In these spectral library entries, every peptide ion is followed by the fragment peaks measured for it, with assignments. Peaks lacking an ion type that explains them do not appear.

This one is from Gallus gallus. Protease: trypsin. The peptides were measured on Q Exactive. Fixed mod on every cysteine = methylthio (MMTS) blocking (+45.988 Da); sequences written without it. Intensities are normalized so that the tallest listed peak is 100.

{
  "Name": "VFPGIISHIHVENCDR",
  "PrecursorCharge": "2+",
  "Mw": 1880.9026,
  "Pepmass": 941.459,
  "mz_array": [818.390, 918.356, 1255.535, 268.166, 1635.770, 891.924, 175.119, 1368.614, 1031.438, 120.081, 1168.499, 219.149, 684.813, 809.385, 110.072, 155.081, 781.296, 628.272, 1538.708, 682.227, 932.938, 247.144, 338.182, 741.352],
  "intensity_array": [100, 26, 23, 14, 13, 13, 13, 13, 13, 12, 11, 11, 9, 9, 9, 9, 8, 6, 6, 5, 5, 5, 4, 4],
  "ann": ["y_14++", "y_7", "y_10", "int(PGI)", "y_14", "y_15++", "y_1", "y_11", "y_8", "F immonium", "y_9", "a_2", "y_11++", "y_14-H2O++", "H immonium", "int(PG)", "y_6", "y_10++", "y_13", "y_5", "precursor-NH3++", "b_2", "int(ISH)", "y_12++"]
}
P(correct): 0.99